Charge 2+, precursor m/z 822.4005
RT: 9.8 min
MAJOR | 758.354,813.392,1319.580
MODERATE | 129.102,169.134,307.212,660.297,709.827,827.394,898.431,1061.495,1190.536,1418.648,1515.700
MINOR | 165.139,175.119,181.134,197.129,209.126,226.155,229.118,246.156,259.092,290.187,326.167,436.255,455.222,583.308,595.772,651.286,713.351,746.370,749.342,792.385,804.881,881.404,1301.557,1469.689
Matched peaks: 175.119 y1+ +R | 246.156 y2+ +A | 713.351 y5+ +C[Carbamidomethyl]H[Carbamidomethyl]L | 827.394 y6+ +N | 898.431 y7+ +A | 1061.495 y8+ +Y | 1190.536 y9+ +E | 595.772 y9++ | 1319.580 y10+ +E | 660.297 y10++ | 1418.648 y11+ +V | 709.827 y11++ | 1515.700 y12+ +P | 758.354 y12++ | 226.155 b2+ +KP | 583.308 b5+ +VEE | 746.370 b6+ +Y | 1469.689 b12+ | 881.404 y7-NH3+ | 651.286 y10-H2O++ | 749.342 y12-H2O++ | 209.126 b2-NH3+ | 307.212 b3-H2O+ | 436.255 b4-H2O+ | 813.392 p-H2O++ | 169.134 internal PV-CO | 197.129 internal PV | 229.118 internal VE | 259.092 internal EE
Suggested sequence: KPVEEYANC[Carbamidomethyl]H[Carbamidomethyl]LAR
Conf.: likely, 75%
Neutral mass: 1642.786 Da

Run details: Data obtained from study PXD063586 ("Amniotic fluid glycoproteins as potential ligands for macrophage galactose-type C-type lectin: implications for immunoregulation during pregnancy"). This one is from Homo sapiens. Experimental condition: material: amniotic fluid. The digest was prepared with trypsin. The peptides were measured on Orbitrap Exploris 480.